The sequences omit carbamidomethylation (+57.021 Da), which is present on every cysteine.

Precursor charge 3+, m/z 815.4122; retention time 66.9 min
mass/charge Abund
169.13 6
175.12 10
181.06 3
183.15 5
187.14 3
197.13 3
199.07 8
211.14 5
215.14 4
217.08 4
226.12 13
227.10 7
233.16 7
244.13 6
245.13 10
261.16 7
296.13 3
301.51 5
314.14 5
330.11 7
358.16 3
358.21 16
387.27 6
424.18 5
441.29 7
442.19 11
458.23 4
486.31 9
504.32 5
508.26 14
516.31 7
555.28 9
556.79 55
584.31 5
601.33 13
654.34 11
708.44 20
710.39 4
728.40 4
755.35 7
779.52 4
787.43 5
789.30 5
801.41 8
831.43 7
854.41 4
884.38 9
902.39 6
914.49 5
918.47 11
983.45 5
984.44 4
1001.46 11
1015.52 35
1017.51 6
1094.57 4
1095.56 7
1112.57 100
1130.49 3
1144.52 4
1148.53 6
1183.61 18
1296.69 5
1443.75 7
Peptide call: ESMPESQLVFLAPPSWEELVR (0.99)
Mods: none; Elemental formula: C111H170N26O34S; Cleavages seen: 13 of 20; Neutral mass: 2443.215 Da; Residues whose order the peaks leave open: E1-S2, M3-Q7, W16-E17, L19-V20
Annotation: 1112.57: y9; 556.79: y9++; 1015.52: y8; 1183.61: y10; 508.26: y8++; 442.19: internal PESQ; 1001.46: b9; 918.47: y7; 654.34: internal PESQLV; 175.12: y1; 884.38: b8-H2O; 555.28: internal PESQL; 199.07: b2-H2O; 233.16: internal FL-CO; 1095.56: y9-NH3; 831.43: y6; 516.31: y4; 1443.75: y12; 227.10: internal PE; 330.11: b3-H2O; 261.16: internal FL; 902.39: b8; 1148.53: b10; 387.27: y3; 1296.69: y11; 314.14: internal PES; 789.30: b7; 983.45: b9-H2O; 458.23: internal ESQL; 217.08: b2; 1094.57: y9-H2O; 984.44: b9-NH3; 296.13: internal PES-H2O

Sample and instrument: Organism(s): Streptomyces peucetius subsp. caesius. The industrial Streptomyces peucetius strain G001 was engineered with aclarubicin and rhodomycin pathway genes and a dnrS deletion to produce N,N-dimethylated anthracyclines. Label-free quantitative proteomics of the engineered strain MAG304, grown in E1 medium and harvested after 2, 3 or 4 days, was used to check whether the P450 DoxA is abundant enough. Protease: trypsin. Fragmentation: HCD; instrument: Q Exactive HF.